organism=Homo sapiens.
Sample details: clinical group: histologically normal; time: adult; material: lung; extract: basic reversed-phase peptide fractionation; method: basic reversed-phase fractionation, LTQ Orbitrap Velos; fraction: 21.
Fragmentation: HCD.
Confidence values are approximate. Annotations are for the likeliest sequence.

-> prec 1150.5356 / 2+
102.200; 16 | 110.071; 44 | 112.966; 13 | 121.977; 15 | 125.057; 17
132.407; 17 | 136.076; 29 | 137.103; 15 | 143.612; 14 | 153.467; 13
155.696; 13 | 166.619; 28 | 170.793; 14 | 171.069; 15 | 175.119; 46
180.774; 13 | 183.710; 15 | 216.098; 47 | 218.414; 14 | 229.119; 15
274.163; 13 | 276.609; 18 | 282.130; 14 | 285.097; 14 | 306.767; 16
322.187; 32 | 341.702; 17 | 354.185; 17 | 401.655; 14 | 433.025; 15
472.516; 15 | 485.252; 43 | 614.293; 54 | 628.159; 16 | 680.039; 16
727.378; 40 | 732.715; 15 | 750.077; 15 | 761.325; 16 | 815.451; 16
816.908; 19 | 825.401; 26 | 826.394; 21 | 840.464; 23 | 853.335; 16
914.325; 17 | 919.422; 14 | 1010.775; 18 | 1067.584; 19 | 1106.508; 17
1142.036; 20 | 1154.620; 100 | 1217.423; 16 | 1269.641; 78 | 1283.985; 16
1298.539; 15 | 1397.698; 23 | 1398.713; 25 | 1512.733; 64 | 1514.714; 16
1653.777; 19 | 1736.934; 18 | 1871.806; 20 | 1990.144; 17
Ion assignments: y9 1154.620; y10 1269.641; y12 1512.733; y4 614.293; b2 216.098; y1 175.119; H immonium 110.071; y3 485.252; y5 727.378; y2 322.187; Y immonium 136.076; y13²⁺ 825.401; y11 13C 1398.713; y11 1397.698; y6 840.464; y8 1067.584
Peptide: TNYNSAHDQN[Deamidated]SNLLIEYFR 98%
Modifications: deamidation on N10
Molecular formula: C100H146N28O35
Monoisotopic mass: 2299.0505 Da
Precursor mass error: +2.7 ppm
Cleavages seen: 13 of 18
From protein: Protein-glutamine gamma-glutamyltransferase 2 (TGM2, P21980)
Position in protein: 299-317
Species: Homo sapiens
Observed mass: 2299.057 Da
Order taken from the database: T1-N2, Y3-A6, N12-L13